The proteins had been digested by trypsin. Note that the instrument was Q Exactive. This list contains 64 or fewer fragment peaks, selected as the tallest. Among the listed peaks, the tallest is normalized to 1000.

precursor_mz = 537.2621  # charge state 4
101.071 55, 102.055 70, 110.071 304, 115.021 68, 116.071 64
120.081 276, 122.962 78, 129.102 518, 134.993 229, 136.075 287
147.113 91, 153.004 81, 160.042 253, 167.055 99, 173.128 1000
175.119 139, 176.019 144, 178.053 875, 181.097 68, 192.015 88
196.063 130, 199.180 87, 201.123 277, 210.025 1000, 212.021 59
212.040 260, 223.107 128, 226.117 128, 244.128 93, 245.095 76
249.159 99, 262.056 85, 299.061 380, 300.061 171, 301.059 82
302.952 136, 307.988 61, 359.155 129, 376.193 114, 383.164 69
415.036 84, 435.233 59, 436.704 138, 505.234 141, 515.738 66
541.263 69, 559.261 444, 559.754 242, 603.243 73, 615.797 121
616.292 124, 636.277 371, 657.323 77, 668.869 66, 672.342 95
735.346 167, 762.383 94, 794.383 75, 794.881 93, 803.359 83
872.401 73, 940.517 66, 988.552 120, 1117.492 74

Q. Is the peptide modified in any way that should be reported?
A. Yes. Modification(s): oxidation on M7.

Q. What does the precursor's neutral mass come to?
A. 2145.019 Da, calculated as (m/z − 1.00728) × 4.

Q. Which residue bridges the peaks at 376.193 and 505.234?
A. The spacing of 129.041 matches glutamate (E), whose residue mass is 129.043.

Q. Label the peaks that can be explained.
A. y1 175.12, y4 376.19, y5 505.23, y6 636.28, y7 735.35, y8 872.40, y8++ 436.70, y10++ 515.74, y11 1117.49, y11++ 559.26, y12++ 615.80, y13++ 672.34, y15++ 794.38, b2 201.12, b7 803.36, y15-CH4SO++ 762.38, b5-H2O 541.26, a2 173.13, internal DKD 359.16, internal SGTH 383.16, imm E 102.06, imm H 110.07, y15++ iso1 794.88

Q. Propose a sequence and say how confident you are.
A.
1. SLDKDPM(+15.99)LLSGTHVMEGSGR (near certain, 99%)

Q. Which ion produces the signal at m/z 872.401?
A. At m/z 872.401: y8, corresponding to the last 8 residues (HVMEGSGR), charge 1+.

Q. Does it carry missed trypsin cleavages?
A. The number of missed sites is 1: after K4.